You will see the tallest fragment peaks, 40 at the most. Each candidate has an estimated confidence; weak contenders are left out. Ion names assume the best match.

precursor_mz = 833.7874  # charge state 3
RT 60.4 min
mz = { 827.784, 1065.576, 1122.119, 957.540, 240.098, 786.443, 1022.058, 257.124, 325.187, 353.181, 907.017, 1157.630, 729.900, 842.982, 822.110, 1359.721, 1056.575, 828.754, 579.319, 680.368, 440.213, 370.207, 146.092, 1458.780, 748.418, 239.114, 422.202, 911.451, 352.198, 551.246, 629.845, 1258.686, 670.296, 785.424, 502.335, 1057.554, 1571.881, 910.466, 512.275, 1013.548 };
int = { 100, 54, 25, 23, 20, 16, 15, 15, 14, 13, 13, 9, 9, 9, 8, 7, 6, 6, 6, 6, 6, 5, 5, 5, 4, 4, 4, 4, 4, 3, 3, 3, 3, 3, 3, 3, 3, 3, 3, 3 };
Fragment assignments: 502.335 = y4, 1157.630 = y9, 579.319 = y9 2+, 1258.686 = y10 +T, 629.845 = y10 2+, 1359.721 = y11 +T, 680.368 = y11 2+, 729.900 = y12 2+ +V, 1571.881 = y13 +I, 786.443 = y13 2+, 842.982 = y14 2+ +I, 907.017 = y15 2+ +Q, 957.540 = y16 2+ +T, 1022.058 = y17 2+ +E, 1065.576 = y18 2+ +S, 1122.119 = y19 2+ +I, 748.418 = y19 3+, 257.124 = b2 +QQ, 370.207 = b3 +I, 785.424 = y6-H2O, 1013.548 = y17-NH3 2+, 1056.575 = y18-H2O 2+, 239.114 = b2-H2O, 240.098 = b2-NH3, 352.198 = b3-H2O, 353.181 = b3-NH3, 440.213 = b4-NH3, 910.466 = b8-H2O, 911.451 = b8-NH3, 827.784 = prec-H2O 3+
Best candidate: QQISETQIIVTTPEKWDIITR
P(correct): 0.99
Modified residues: none | Bond coverage: 12 of 20 | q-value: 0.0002 | Protein match: Pre-mRNA-splicing factor brr2 (brr2, Q9UT24) | Protein positions: 617-637 | Observed mass: 2498.340 Da | Order not shown by the fragments: P13-D17, I18-R21

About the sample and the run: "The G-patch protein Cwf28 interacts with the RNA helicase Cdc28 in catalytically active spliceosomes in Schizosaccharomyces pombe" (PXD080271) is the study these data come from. Taxon: Schizosaccharomyces pombe. Conditions of this sample: strain: h- cwf28-TAP::KanMX4; genotype: Cwf28 C-terminally TAP-tagged; material: tandem affinity purification eluate from cells; treatment: bait: Cwf28-TAP; medium: YE + 5S, 32 °C; extract: tandem affinity purification, tryptic digest. Protein digestion was performed with trypsin. MS2 spectra: HCD, acquired on LTQ Orbitrap Elite.